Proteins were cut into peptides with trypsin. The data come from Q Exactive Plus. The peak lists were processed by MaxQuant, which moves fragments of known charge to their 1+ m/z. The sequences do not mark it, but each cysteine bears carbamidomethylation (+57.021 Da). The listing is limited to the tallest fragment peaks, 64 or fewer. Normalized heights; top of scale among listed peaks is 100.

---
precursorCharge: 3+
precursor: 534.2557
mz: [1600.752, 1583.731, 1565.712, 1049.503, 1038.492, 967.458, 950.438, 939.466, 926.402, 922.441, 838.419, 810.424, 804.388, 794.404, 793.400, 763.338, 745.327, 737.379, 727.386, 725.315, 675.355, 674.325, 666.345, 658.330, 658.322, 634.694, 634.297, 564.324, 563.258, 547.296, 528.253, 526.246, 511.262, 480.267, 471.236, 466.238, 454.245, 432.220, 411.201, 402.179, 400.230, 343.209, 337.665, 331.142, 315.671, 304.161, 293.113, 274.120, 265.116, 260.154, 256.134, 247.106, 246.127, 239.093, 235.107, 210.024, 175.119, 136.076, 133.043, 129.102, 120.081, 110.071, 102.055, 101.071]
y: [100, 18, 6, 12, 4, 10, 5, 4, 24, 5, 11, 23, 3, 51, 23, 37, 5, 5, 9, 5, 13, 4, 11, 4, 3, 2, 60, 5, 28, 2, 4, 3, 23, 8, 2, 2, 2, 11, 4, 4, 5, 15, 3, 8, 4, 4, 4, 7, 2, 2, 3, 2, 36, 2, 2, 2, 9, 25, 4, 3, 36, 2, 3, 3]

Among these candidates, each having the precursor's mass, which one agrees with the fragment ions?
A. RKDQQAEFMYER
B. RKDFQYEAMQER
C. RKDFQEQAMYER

B

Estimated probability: 0.99
Identified fragments:
175.119 → y1
304.161 → y2
432.220 → y3
563.258 → y4
634.297 → y5
763.338 → y6
926.402 → y7
400.230 → b3
547.296 → b4
675.355 → b5
838.419 → b6
967.458 → b7
1038.492 → b8
745.327 → y6-H2O
658.330 → b5-NH3
411.201 → b6-NH3 2+
950.438 → b7-NH3
810.424 → a6
939.466 → a7
528.253 → precursor-H2O 3+
1600.752 → precursor
265.116 → internal YE-CO
293.113 → internal YE
331.142 → internal AMQ
101.071 → Q immonium
102.055 → E immonium
120.081 → F immonium
136.076 → Y immonium